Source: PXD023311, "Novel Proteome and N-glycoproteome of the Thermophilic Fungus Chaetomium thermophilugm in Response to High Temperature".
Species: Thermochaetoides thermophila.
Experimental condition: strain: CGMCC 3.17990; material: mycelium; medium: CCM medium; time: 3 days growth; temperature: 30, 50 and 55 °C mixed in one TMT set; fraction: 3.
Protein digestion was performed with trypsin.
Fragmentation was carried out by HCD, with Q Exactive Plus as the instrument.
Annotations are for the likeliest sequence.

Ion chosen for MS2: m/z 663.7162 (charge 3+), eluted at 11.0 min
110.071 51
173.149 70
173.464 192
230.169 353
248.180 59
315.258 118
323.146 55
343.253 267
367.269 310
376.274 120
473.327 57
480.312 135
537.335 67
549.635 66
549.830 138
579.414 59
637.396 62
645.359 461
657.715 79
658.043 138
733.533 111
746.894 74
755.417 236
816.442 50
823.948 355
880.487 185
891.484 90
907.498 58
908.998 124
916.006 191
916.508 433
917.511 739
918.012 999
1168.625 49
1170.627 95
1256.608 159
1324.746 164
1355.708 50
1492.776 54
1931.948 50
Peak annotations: 110.071 (immonium H); 230.169 (whole tag); 315.258 (a(1)); 323.146 (HGQ internal); 343.253 (b(1)); 367.269 (y(2) 2+); 376.274 (y(1)); 480.312 (b(2)); 537.335 (b(3)); 549.635 (y(10) 3+); 549.830 (y(5) 2+); 657.715 (precursor-H2O 3+); 658.043 (precursor-NH3 3+); 733.533 (y(2)); 755.417 (y(9) 2+); 823.948 (y(10) 2+); 891.484 (b(6)); 1256.608 (b(9)); 1324.746 (y(7))
Rank 1: [+229.1629]-LHGQPESYDK[+229.1629]K[+229.1629] (prob. 99%)
Elemental formula: C81[13C]12H148N19[15N]3O25 | Monoisotopic mass: 1988.1300 Da | Cleavages seen: 7 of 10 | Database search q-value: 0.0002 | Source protein: calcium/calmodulin-dependent protein kinase (CTHT_0057770, G0SCM6) | Observed mass: 1988.127 Da | Order not shown by the fragments: P5-E6, S7-D9